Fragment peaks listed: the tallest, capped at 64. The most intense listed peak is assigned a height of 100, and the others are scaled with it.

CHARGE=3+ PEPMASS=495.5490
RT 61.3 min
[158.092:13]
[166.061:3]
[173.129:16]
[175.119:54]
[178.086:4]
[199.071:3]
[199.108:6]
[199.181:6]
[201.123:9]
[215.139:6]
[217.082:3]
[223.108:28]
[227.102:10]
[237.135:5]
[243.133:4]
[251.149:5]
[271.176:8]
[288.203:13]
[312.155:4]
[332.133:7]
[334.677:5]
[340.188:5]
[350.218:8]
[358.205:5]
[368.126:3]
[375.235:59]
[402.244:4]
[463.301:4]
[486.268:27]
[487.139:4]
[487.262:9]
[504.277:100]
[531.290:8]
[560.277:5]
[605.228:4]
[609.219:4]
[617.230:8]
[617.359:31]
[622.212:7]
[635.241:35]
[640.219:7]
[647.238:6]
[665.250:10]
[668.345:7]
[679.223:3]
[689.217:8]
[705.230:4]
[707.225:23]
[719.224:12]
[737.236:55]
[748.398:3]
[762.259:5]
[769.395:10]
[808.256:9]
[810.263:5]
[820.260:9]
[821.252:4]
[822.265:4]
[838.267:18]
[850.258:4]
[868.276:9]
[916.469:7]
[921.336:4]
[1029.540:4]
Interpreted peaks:
175.119,y_1+
288.203,y_2+
375.235,y_3+
504.277,y_4+
617.359,y_5+
748.398,y_6+
737.236,b_6+
868.276,b_7+
158.092,y_1-NH3+
271.176,y_2-NH3+
358.205,y_3-NH3+
486.268,y_4-H2O+
719.224,b_6-H2O+
850.258,b_7-H2O+
223.108,a_2+
173.129,SI-CO internal
199.071,ES-H2O internal
201.123,SI internal
215.139,LE-CO internal
217.082,ES internal
243.133,LE internal
487.139,SPYD[+23.9581] internal
Putative peptide: SYSPYDMLESIR with an aluminium ion in place of three protons (+23.958 Da) (unlocalised) - strong, 90%

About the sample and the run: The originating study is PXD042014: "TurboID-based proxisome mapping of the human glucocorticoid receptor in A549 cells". Organism: Homo sapiens. The sample: strain: A549; material: cells; extract: streptavidin pull-down of biotinylated proteins. Digest: trypsin. Note that the data were acquired on Q Exactive HF with HCD fragmentation.